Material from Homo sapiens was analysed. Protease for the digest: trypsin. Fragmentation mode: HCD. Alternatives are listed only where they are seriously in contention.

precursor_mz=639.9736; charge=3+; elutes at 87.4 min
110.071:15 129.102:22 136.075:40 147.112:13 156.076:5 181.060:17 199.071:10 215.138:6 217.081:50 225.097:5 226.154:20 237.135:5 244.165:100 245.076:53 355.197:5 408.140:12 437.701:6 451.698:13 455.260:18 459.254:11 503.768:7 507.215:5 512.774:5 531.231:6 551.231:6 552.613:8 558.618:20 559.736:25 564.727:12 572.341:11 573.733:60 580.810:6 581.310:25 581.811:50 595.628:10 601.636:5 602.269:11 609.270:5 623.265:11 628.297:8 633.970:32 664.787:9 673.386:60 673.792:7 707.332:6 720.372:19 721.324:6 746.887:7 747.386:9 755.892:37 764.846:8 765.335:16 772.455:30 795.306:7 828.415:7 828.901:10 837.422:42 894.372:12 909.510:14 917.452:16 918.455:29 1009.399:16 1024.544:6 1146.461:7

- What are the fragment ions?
  147.112 y1, 244.165 y2, 459.254 y4, 572.341 y5, 673.386 y6, 772.455 y7, 909.510 y8, 455.260 y8++, 1024.544 y9, 512.774 y9++, 720.372 y12++, 755.892 y13++, 837.422 y14++, 558.618 y14+++, 245.076 b2, 408.140 b3, 795.306 b6, 894.372 b7, 1009.399 b8, 1146.461 b9, 573.733 b9++, 623.265 b10++, 673.792 b11++, 129.102 y1-H2O, 226.154 y2-H2O, 355.197 y3-NH3, 503.768 y9-H2O++, 746.887 y13-H2O++, 828.415 y14-H2O++, 828.901 y14-NH3++, 564.727 b9-H2O++, 664.787 b11-H2O++, 721.324 b12-H2O++, 764.846 b13-H2O++, 765.335 b13-NH3++, 217.081 a2, 633.970 precursor-H2O+++, 215.138 int TL, 237.135 int HV, 531.231 int C(cam)RVN(deam), 110.071 H immonium, 136.075 Y immonium, 747.386 y13-H2O++ 13C

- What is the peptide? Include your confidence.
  {"DEYAC(cam)RVN(deam)HVTLSQPK": "very strong"}